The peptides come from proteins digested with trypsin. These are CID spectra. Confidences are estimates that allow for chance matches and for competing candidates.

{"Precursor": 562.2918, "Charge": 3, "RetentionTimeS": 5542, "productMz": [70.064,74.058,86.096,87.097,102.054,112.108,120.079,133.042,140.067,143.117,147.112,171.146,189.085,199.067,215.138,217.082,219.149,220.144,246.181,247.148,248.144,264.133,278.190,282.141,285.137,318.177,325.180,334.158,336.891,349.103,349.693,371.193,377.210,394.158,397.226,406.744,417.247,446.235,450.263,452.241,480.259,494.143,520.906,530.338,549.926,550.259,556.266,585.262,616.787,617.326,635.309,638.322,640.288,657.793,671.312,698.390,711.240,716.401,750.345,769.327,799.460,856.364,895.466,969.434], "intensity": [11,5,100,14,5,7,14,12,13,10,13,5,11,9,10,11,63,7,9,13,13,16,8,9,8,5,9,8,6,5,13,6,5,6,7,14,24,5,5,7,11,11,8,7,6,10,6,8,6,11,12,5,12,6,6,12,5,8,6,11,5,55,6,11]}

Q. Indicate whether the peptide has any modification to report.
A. Yes, record carbamidomethylation on C11.

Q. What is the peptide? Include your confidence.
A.
1. FVVAPTTISEC[+57.0215]FWK - 90%

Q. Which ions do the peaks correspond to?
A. 70.064 is immonium P, 86.096 is immonium L/I, 102.054 is immonium E, 120.079 is immonium F, 133.042 is immonium C(cam), 147.112 is y_1, 189.085 is int SE-CO, 215.138 is int TI, 217.082 is int SE, 219.149 is a_2, 371.193 is int APTT, 417.247 is b_4, 480.259 is y_3, 640.288 is y_4, 698.390 is b_7-H2O, 716.401 is b_7, 769.327 is y_5, 856.364 is y_6

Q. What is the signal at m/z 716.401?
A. The ion b_7 gives the peak at m/z 716.401; it corresponds to the first 7 residues (FVVAPTT), charge 1+.

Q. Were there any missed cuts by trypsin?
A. Count: 0.